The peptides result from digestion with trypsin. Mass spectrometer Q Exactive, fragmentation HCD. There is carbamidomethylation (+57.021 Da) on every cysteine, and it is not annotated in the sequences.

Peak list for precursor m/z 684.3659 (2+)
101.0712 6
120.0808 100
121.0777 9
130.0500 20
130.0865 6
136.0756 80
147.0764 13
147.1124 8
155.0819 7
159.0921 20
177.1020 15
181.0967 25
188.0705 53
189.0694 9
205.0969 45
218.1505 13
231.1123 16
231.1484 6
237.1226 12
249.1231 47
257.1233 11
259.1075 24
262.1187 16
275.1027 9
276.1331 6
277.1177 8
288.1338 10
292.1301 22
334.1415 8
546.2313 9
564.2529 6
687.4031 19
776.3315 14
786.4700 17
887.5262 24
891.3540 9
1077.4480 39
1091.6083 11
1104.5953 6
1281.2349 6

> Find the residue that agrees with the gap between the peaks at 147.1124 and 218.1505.
Difference 71.0381, in line with alanine (A) (residue mass 71.0371).

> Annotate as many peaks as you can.
120.0808 [imm(F)], 249.1231 [a2], 259.1075 [b2-18], 887.5262 [y8], 687.4031 [y6], 786.4700 [y7], 218.1505 [y2], 1091.6083 [y10], 147.1124 [y1], 334.1415 [b3], 277.1177 [b2], 130.0865 [y1-17]

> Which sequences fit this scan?
EFGFTVENLLAK
Probability correct: 99%
Runners-up: nothing close